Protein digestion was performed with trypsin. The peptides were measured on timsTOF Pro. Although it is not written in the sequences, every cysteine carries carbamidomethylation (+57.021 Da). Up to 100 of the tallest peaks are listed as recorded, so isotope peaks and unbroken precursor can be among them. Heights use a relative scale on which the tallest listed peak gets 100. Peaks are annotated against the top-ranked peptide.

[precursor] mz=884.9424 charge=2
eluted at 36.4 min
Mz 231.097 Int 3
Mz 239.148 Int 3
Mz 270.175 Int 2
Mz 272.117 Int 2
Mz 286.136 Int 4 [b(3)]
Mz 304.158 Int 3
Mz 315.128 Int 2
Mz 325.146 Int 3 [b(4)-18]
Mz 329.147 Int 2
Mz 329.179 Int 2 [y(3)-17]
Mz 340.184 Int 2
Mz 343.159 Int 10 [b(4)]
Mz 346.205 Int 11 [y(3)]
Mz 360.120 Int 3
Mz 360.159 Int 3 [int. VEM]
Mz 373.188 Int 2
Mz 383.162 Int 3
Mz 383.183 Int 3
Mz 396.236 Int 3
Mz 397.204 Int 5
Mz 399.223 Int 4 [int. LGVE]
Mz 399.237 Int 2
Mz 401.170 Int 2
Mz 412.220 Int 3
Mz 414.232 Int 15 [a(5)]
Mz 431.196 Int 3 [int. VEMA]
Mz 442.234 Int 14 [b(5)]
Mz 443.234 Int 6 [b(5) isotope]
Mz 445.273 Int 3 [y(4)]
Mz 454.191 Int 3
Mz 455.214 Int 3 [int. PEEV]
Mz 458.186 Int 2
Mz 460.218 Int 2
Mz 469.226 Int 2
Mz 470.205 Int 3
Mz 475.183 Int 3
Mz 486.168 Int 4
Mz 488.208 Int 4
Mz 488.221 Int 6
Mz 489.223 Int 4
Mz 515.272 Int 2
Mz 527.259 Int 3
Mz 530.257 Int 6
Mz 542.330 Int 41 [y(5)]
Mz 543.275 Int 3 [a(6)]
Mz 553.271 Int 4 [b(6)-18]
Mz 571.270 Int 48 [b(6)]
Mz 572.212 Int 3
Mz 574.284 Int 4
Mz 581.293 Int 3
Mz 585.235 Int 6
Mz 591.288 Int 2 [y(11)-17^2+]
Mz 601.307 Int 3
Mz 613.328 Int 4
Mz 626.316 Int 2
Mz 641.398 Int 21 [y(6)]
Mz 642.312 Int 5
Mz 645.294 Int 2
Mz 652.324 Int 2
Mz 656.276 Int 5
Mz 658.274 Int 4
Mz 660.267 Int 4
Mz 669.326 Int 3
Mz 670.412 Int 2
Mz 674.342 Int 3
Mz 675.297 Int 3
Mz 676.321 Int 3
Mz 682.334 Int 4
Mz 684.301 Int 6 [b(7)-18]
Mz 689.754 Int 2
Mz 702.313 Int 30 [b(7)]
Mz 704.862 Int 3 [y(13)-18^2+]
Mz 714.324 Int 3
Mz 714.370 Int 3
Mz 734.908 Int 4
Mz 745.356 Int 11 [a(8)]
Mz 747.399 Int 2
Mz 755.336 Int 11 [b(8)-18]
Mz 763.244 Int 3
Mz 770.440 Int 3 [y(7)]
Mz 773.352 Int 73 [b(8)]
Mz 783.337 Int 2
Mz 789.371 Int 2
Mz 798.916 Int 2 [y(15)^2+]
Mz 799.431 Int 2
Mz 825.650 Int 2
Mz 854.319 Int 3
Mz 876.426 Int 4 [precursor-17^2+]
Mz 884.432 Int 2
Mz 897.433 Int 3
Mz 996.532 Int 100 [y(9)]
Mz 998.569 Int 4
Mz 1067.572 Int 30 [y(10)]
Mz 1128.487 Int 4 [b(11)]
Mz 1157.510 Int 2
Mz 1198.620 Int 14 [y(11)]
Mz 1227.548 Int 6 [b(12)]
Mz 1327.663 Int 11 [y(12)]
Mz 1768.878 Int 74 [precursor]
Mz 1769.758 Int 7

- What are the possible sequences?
  GDLGVEMAPEEVPVAQK
Reliability: 99%

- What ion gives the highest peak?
  The peak at m/z 996.532 is the ion y(9), which here means the last 9 residues (PEEVPVAQK), charge 1+.

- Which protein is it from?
  Pyruvate kinase (CCNA_02130, A0A0H3C915), residues 242 to 258.

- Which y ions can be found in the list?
  y3, y4, y5, y6, y7, y9, y10, y11, y12 and y15.

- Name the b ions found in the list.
  b3, b4, b5, b6, b7, b8, b11 and b12.